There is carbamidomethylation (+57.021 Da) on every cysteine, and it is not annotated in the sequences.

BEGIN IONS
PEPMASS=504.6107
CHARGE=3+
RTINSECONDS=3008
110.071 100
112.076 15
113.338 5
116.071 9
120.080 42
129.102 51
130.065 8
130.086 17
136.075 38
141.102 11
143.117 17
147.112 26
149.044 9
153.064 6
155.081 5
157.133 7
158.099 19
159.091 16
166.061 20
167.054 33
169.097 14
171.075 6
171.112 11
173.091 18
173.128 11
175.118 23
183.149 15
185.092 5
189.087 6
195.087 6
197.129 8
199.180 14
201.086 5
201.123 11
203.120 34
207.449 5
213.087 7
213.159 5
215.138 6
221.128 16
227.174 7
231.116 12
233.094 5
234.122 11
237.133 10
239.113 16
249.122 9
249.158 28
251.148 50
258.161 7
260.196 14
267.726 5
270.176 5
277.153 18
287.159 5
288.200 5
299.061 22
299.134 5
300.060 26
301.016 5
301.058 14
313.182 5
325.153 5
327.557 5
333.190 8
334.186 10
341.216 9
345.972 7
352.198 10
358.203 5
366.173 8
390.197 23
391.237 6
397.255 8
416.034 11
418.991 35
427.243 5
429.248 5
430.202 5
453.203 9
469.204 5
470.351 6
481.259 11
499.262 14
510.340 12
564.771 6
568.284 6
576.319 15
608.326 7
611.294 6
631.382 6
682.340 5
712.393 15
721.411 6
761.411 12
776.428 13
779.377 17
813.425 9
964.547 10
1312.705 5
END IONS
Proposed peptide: IHTFLSTSDIHLK
Assignment confidence: 0.99
Other contenders: none found
Molecular formula: C69H110N18O20 | Intensity explained: 30% | Bonds covered: 9 of 12 | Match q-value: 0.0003 | From protein: 2-isopropylmalate synthase (leuA, A0A0K2G8K3) | Location: 96-108 | Neutral mass: 1510.810 Da | Order taken from the database: I1-H2, L5-T7
Identified fragments:
* 110.07 = imm H
* 120.08 = imm F
* 129.10 = y1-H2O
* 130.09 = y1-NH3
* 147.11 = y1
* 251.15 = b2
* 260.20 = y2
* 313.18 = y5^2
* 334.19 = b3-H2O
* 352.20 = b3
* 366.17 = int. DIH
* 397.26 = y3
* 481.26 = b4-H2O
* 499.26 = b4
* 510.34 = y4
* 712.39 = y6

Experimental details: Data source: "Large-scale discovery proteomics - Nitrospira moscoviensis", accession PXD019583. Sample organism: Nitrospira moscoviensis. Sample conditions: run type: fraction series; strain: M-1; genome: NZ_CP011801.1; material: cells; medium: NOB mineral salts medium with nitrite; setting: membrane bioreactor, steady state; extract: soluble protein fraction, high pH reversed-phase fractionated; fraction: high pH fraction 6. Proteins were proteolysed with trypsin. Measured on Q Exactive.